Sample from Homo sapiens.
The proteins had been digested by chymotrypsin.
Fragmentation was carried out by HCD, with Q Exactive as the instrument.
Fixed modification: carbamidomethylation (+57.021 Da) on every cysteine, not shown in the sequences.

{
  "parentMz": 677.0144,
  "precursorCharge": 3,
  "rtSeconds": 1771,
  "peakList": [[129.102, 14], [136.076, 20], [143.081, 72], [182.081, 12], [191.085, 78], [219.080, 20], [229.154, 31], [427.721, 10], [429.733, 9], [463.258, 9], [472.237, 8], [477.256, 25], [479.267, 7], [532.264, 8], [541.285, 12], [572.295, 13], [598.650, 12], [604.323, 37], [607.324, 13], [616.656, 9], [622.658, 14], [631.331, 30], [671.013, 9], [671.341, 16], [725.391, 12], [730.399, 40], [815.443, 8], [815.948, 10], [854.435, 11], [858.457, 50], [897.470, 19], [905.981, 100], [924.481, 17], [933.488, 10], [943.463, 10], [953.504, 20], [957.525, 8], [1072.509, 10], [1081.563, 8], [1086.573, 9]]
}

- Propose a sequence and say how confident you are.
  SMPIRKDDEVQVVRGHY [firm, 99%]

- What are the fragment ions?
  * 905.98 = y15^2+
* 191.09 = a2
* 858.46 = y7
* 730.40 = y6
* 604.32 = y15^3+
* 631.33 = y5
* 219.08 = b2
* 136.08 = imm Y
* 897.47 = y15-NH3^2+
* 924.48 = b16^2+
* 671.34 = precursor-NH3^3+
* 725.39 = PIRKDD internal
* 182.08 = y1
* 1072.51 = b9
* 943.46 = b8
* 429.73 = y7^2+
* 671.01 = precursor-H2O^3+
* 1086.57 = y9
* 472.24 = b8^2+
* 957.53 = y8
* 532.26 = y4
* 479.27 = y8^2+